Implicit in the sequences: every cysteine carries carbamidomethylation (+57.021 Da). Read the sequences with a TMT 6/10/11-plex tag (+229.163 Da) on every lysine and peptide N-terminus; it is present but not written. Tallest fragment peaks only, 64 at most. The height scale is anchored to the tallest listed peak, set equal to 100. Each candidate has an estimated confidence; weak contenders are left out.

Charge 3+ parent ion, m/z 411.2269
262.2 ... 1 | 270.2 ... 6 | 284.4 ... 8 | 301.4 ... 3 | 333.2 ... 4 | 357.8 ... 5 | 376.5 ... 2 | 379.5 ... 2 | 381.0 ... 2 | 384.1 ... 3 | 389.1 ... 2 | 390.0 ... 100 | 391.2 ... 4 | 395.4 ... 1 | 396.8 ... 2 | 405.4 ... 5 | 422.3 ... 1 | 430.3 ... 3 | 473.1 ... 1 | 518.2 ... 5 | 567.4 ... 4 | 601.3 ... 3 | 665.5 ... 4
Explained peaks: 518.2: y4, 665.5: y5, 333.2: y5^2, 430.3: b2, 567.4: b3, 284.4: b3^2, 357.8: b4^2, 270.2: y2-H2O, 405.4: parent-H2O^3
Best hit: VTHM(ox)ETLR [0.98]
Mods: oxidation on M4 | Calculated monoisotopic mass: 1230.6593 Da | Precursor error: -0.4 ppm | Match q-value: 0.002 | Source protein: WS beta-transducin repeats protein (PAPYR_721, A0ABQ8UZB0) | Observed mass: 1230.659 Da | Order taken from the database: V1-T2, E5-R8

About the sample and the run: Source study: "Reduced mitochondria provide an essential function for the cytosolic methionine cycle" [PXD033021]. Species of origin: Paratrimastix pyriformis. Proteolysis: trypsin. For these measurements the instrument was Orbitrap Fusion and fragmentation was done by CID. Low-resolution MS/MS; allow 0.5 m/z on fragment masses.